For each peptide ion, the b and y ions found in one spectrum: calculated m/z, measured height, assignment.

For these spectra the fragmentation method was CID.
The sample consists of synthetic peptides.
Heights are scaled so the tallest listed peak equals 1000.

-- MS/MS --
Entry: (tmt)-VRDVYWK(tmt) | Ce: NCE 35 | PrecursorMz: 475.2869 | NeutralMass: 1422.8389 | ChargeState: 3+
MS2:
ion 243.174: 150 <b2²⁺>; ion 281.681: 30 <y2²⁺>; ion 300.687: 1000 <b3²⁺>; ion 329.239: 60 <b1>;
ion 350.221: 90 <b4²⁺>; ion 363.213: 30 <y3²⁺>; ion 376.276: 700 <y1>; ion 431.753: 280 <b5²⁺>;
ion 524.792: 160 <b6²⁺>; ion 548.311: 20 <y6²⁺>; ion 562.355: 850 <y2>; ion 600.367: 80 <b3>;
ion 699.435: 30 <b4>; ion 725.418: 220 <y3>; ion 824.487: 250 <y4>; ion 862.498: 50 <b5>;
ion 939.514: 40 <y5>; ion 1048.578: 20 <b6>

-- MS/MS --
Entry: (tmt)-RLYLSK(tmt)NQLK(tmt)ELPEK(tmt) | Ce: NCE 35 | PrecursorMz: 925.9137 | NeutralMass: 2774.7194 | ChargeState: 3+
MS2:
ion 376.276: 290 <y1>; ion 505.318: 50 <y2>; ion 601.381: 100 <y6²⁺>; ion 602.371: 720 <y3>;
ion 610.400: 30 <b6²⁺>; ion 657.924: 50 <y7²⁺>; ion 667.421: 110 <b7²⁺>; ion 715.455: 250 <y4>;
ion 721.953: 50 <y8²⁺>; ion 731.451: 260 <b8²⁺>; ion 775.503: 30 <b4>; ion 778.974: 130 <y9²⁺>;
ion 787.993: 70 <b9²⁺>; ion 844.498: 130 <y5>; ion 862.535: 90 <b5>; ion 957.603: 170 <y10²⁺>;
ion 966.622: 370 <b10²⁺>; ion 1031.143: 920 <b11²⁺>; ion 1057.661: 10 <y12²⁺>; ion 1087.685: 1000 <b12²⁺>;
ion 1136.211: 20 <b13²⁺>; ion 1139.193: 30 <y13²⁺>; ion 1195.735: 20 <y14²⁺>; ion 1200.733: 290 <b14²⁺>;
ion 1201.756: 210 <y6>; ion 1219.793: 50 <b6>; ion 1314.840: 50 <y7>; ion 1333.836: 50 <b7>;
ion 1442.898: 20 <y8>; ion 1461.894: 20 <b8>; ion 1556.941: 40 <y9>; ion 1574.978: 40 <b9>

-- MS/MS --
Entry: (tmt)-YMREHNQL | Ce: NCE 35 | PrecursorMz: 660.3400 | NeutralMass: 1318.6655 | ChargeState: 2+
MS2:
ion 374.203: 30 <y3>; ion 393.234: 70 <b1>; ion 405.212: 20 <b4²⁺>; ion 473.742: 150 <b5²⁺>;
ion 511.262: 110 <y4>; ion 524.274: 50 <b2>; ion 530.763: 280 <b6²⁺>; ion 594.793: 1000 <b7²⁺>;
ion 640.305: 40 <y5>; ion 680.375: 90 <b3>; ion 796.406: 40 <y6>; ion 809.418: 120 <b4>;
ion 927.447: 130 <y7>; ion 946.477: 100 <b5>; ion 1060.520: 40 <b6>

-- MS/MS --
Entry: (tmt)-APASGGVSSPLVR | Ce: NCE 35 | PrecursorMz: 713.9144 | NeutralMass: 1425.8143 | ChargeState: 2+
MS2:
ion 274.187: 20 <y2>; ion 301.207: 300 <b1>; ion 398.260: 10 <b2>; ion 469.297: 40 <b3>;
ion 484.324: 50 <y4>; ion 556.329: 50 <b4>; ion 563.814: 60 <y12²⁺>; ion 571.356: 30 <y5>;
ion 613.351: 20 <b5>; ion 658.388: 70 <y6>; ion 670.372: 70 <b6>; ion 757.457: 20 <y7>;
ion 769.441: 70 <b7>; ion 814.478: 40 <y8>; ion 856.473: 50 <b8>; ion 871.500: 80 <y9>;
ion 943.505: 120 <b9>; ion 958.532: 100 <y10>; ion 1029.569: 30 <y11>; ion 1126.621: 1000 <y12>;
ion 1153.641: 40 <b11>; ion 1252.710: 100 <b12>

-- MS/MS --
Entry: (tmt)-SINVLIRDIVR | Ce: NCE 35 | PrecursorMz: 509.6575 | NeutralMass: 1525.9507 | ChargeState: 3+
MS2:
ion 175.119: 220 <y1>; ion 274.187: 30 <y2>; ion 317.202: 40 <b1>; ion 386.245: 50 <y6²⁺>;
ion 387.271: 500 <y3>; ion 430.286: 70 <b2>; ion 442.787: 20 <y7²⁺>; ion 492.322: 20 <y8²⁺>;
ion 502.298: 90 <y4>; ion 513.337: 110 <b7²⁺>; ion 544.329: 360 <b3>; ion 549.343: 40 <y9²⁺>;
ion 570.851: 1000 <b8²⁺>; ion 605.885: 50 <y10²⁺>; ion 627.393: 550 <b9²⁺>; ion 643.398: 420 <b4>;
ion 676.927: 590 <b10²⁺>; ion 756.482: 210 <b5>; ion 771.484: 10 <y6>; ion 869.566: 40 <b6>;
ion 983.636: 30 <y8>; ion 1253.778: 10 <b9>

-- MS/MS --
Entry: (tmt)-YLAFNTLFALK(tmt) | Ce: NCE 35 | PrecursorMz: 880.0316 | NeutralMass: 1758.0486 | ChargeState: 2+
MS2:
ion 376.276: 894 <y1>; ion 393.234: 862 <b1>; ion 461.302: 64 <y6²⁺>; ion 489.360: 681 <y2>;
ion 506.318: 915 <b2>; ion 518.324: 64 <y7²⁺>; ion 560.397: 787 <y3>; ion 577.355: 1000 <b3>;
ion 591.858: 32 <y8²⁺>; ion 627.376: 21 <y9²⁺>; ion 707.465: 798 <y4>; ion 724.423: 489 <b4>;
ion 820.549: 383 <y5>; ion 838.466: 532 <b5>; ion 921.597: 394 <y6>; ion 939.514: 351 <b6>;
ion 1035.640: 649 <y7>; ion 1052.598: 351 <b7>; ion 1182.708: 468 <y8>; ion 1199.666: 277 <b8>;
ion 1253.745: 415 <y9>; ion 1270.703: 277 <b9>; ion 1366.830: 213 <y10>; ion 1383.787: 181 <b10>

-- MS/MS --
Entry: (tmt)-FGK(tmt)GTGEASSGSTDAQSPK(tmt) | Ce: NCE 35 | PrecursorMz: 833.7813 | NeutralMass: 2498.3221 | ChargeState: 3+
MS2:
ion 376.276: 120 <y1>; ion 377.239: 30 <b1>; ion 396.263: 10 <b3²⁺>; ion 473.328: 340 <y2>;
ion 475.297: 30 <b5²⁺>; ion 503.808: 20 <b6²⁺>; ion 560.361: 180 <y3>; ion 568.329: 220 <b7²⁺>;
ion 603.812: 130 <y10²⁺>; ion 647.364: 110 <b9²⁺>; ion 682.846: 10 <y12²⁺>; ion 688.419: 80 <y4>;
ion 690.880: 90 <b10²⁺>; ion 719.391: 110 <b11²⁺>; ion 759.456: 360 <y5>; ion 762.907: 90 <b12²⁺>;
ion 775.878: 10 <y14²⁺>; ion 791.518: 60 <b3>; ion 813.430: 90 <b13²⁺>; ion 848.539: 10 <b4>;
ion 870.944: 1000 <b14²⁺>; ion 874.483: 90 <y6>; ion 906.462: 270 <b15²⁺>; ion 949.587: 20 <b5>;
ion 970.492: 420 <b16²⁺>; ion 975.531: 50 <y7>; ion 1006.609: 10 <b6>; ion 1014.008: 240 <b17²⁺>;
ion 1033.542: 10 <y17²⁺>; ion 1062.053: 30 <y18²⁺>; ion 1062.563: 80 <y8>; ion 1119.584: 50 <y9>;
ion 1135.651: 100 <b7>; ion 1206.616: 70 <y10>; ion 1293.648: 50 <y11>; ion 1364.686: 30 <y12>;
ion 1740.880: 10 <b14>

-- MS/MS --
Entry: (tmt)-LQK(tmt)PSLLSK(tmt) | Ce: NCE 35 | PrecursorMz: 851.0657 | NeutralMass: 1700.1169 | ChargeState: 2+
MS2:
ion 343.254: 120 <b1>; ion 345.242: 10 <y4²⁺>; ion 376.276: 460 <y1>; ion 437.284: 40 <y6²⁺>;
ion 463.308: 250 <y2>; ion 471.313: 80 <b2>; ion 506.831: 30 <b5²⁺>; ion 563.373: 40 <b6²⁺>;
ion 576.392: 160 <y3>; ion 615.913: 160 <y7²⁺>; ion 619.915: 40 <b7²⁺>; ion 663.431: 160 <b8²⁺>;
ion 679.942: 170 <y8²⁺>; ion 689.476: 70 <y4>; ion 776.508: 80 <y5>; ion 828.571: 1000 <b3>;
ion 873.561: 920 <y6>; ion 925.624: 80 <b4>; ion 1012.656: 20 <b5>; ion 1125.740: 130 <b6>;
ion 1230.819: 150 <y7>; ion 1238.824: 200 <b7>; ion 1325.856: 370 <b8>; ion 1358.877: 120 <y8>

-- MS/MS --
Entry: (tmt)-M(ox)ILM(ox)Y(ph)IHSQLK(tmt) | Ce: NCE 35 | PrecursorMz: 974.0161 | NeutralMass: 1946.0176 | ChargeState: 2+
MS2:
ion 376.276: 1000 <y1>; ion 377.206: 390 <b1>; ion 489.360: 360 <y2>; ion 490.290: 370 <b2>;
ion 599.315: 90 <y7²⁺>; ion 603.374: 360 <b3>; ion 617.418: 230 <y3>; ion 622.294: 80 <b7²⁺>;
ion 672.833: 30 <y8²⁺>; ion 704.450: 890 <y4>; ion 729.375: 60 <y9²⁺>; ion 729.840: 40 <b9²⁺>;
ion 750.409: 50 <b4>; ion 785.917: 80 <y10²⁺>; ion 786.382: 100 <b10²⁺>; ion 841.509: 730 <y5>;
ion 954.593: 330 <y6>; ion 993.439: 110 <b5>; ion 1106.523: 340 <b6>; ion 1197.623: 310 <y7>;
ion 1243.582: 330 <b7>; ion 1330.614: 120 <b8>; ion 1344.658: 260 <y8>; ion 1457.743: 440 <y9>;
ion 1458.672: 410 <b9>; ion 1570.827: 210 <y10>; ion 1571.756: 390 <b10>

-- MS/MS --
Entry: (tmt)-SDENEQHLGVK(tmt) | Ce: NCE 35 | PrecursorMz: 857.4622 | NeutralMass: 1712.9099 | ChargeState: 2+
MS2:
ion 317.202: 20 <b1>; ion 376.276: 720 <y1>; ion 432.229: 550 <b2>; ion 455.787: 40 <y6²⁺>;
ion 475.344: 180 <y2>; ion 532.366: 1000 <y3>; ion 535.241: 30 <b7²⁺>; ion 561.272: 300 <b3>;
ion 591.783: 70 <b8²⁺>; ion 620.294: 150 <b9²⁺>; ion 641.851: 20 <y9²⁺>; ion 645.450: 450 <y4>;
ion 669.828: 90 <b10²⁺>; ion 675.315: 130 <b4>; ion 699.365: 150 <y10²⁺>; ion 782.509: 320 <y5>;
ion 804.357: 520 <b5>; ion 910.567: 150 <y6>; ion 932.416: 350 <b6>; ion 1039.610: 90 <y7>;
ion 1069.475: 570 <b7>; ion 1153.653: 110 <y8>; ion 1182.559: 460 <b8>; ion 1239.580: 180 <b9>;
ion 1282.695: 250 <y9>; ion 1338.649: 220 <b10>; ion 1397.722: 40 <y10>

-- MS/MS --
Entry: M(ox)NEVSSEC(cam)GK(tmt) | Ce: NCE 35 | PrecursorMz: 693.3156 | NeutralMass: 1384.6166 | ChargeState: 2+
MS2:
ion 262.086: 308 <b2>; ion 376.276: 154 <y1>; ion 391.128: 415 <b3>; ion 433.297: 492 <y2>;
ion 490.197: 569 <b4>; ion 498.255: 46 <y7²⁺>; ion 562.776: 92 <y8²⁺>; ion 577.229: 154 <b5>;
ion 593.328: 646 <y3>; ion 619.798: 46 <y9²⁺>; ion 664.261: 138 <b6>; ion 722.370: 200 <y4>;
ion 793.303: 108 <b7>; ion 809.402: 400 <y5>; ion 896.435: 1000 <y6>; ion 953.334: 46 <b8>;
ion 995.503: 338 <y7>; ion 1124.546: 46 <y8>

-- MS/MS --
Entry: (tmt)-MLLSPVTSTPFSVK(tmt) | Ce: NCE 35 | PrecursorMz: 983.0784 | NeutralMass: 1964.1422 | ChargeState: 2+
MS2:
ion 361.211: 230 <b1>; ion 376.276: 190 <y1>; ion 474.295: 450 <b2>; ion 475.344: 90 <y2>;
ion 562.376: 120 <y3>; ion 587.379: 590 <b3>; ion 646.377: 80 <y10²⁺>; ion 674.411: 780 <b4>;
ion 709.445: 40 <y4>; ion 806.497: 630 <y5>; ion 870.532: 200 <b6>; ion 907.545: 140 <y6>;
ion 971.580: 80 <b7>; ion 994.577: 140 <y7>; ion 1058.612: 80 <b8>; ion 1095.625: 240 <y8>;
ion 1159.659: 180 <b9>; ion 1194.693: 40 <y9>; ion 1291.746: 1000 <y10>; ion 1378.778: 590 <y11>;
ion 1403.781: 50 <b11>; ion 1490.813: 60 <b12>; ion 1491.862: 240 <y12>; ion 1589.881: 80 <b13>;
ion 1604.946: 120 <y13>

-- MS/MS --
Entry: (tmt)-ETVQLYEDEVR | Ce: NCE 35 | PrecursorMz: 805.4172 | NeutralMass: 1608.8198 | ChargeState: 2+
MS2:
ion 274.187: 470 <y2>; ion 359.213: 250 <b1>; ion 403.230: 540 <y3>; ion 405.685: 30 <y6²⁺>;
ion 460.260: 210 <b2>; ion 518.257: 320 <y4>; ion 559.329: 920 <b3>; ion 575.791: 10 <y9²⁺>;
ion 647.299: 580 <y5>; ion 687.387: 830 <b4>; ion 800.472: 30 <b5>; ion 810.363: 90 <y6>;
ion 923.447: 260 <y7>; ion 963.535: 730 <b6>; ion 1051.505: 520 <y8>; ion 1092.578: 430 <b7>;
ion 1150.574: 220 <y9>; ion 1207.604: 1000 <b8>; ion 1251.622: 430 <y10>; ion 1336.647: 680 <b9>;
ion 1435.715: 270 <b10>

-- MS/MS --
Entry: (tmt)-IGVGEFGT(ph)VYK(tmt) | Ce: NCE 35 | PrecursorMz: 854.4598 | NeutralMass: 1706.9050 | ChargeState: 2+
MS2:
ion 343.254: 200 <b1>; ion 376.276: 580 <y1>; ion 400.276: 120 <b2>; ion 499.344: 190 <b3>;
ion 512.259: 40 <y6²⁺>; ion 539.339: 380 <y2>; ion 556.366: 120 <b4>; ion 576.781: 40 <y7²⁺>;
ion 605.291: 40 <y8²⁺>; ion 638.407: 540 <y3>; ion 654.826: 30 <y9²⁺>; ion 683.336: 80 <y10²⁺>;
ion 685.408: 290 <b5>; ion 819.422: 90 <y4>; ion 832.477: 1000 <b6>; ion 876.443: 50 <y5>;
ion 889.498: 120 <b7>; ion 1023.511: 150 <y6>; ion 1070.512: 20 <b8>; ion 1152.554: 40 <y7>;
ion 1169.581: 10 <b9>; ion 1209.575: 110 <y8>; ion 1308.644: 40 <y9>; ion 1332.644: 220 <b10>;
ion 1365.665: 150 <y10>